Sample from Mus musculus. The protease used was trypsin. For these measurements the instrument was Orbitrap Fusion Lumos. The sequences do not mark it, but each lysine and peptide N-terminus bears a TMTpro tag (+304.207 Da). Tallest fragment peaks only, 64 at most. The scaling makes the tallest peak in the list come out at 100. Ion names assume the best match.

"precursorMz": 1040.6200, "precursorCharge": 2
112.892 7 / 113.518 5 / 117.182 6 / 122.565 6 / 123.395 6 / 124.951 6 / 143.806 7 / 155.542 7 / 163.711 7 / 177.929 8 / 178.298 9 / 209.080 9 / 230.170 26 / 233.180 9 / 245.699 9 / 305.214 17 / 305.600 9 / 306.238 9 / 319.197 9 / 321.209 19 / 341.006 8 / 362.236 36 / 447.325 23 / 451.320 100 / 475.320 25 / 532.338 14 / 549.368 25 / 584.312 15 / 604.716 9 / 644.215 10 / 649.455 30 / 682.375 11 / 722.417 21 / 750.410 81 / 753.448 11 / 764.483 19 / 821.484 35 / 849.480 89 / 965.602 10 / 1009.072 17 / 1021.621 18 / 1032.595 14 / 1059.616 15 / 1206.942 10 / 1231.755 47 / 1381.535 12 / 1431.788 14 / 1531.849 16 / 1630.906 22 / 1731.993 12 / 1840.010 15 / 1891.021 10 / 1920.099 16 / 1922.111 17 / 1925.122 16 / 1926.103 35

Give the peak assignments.
y1 +K = 451.320; y3 +VV = 649.455; y4 +D = 764.483; y7 +GSL = 1021.621; y9 +PI = 1231.755; b1 +G = 362.236; b2 +I = 475.320; b3 +G = 532.338; b4 +W(diox) = 750.410; b5 +V = 849.480; b7 +PI = 1059.616; b11 = 1431.788; a2 = 447.325; a4 = 722.417; a5 = 821.484; tag ion = 305.214

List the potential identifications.
1. GIGW(diox)VPIGSLDVVK, 90%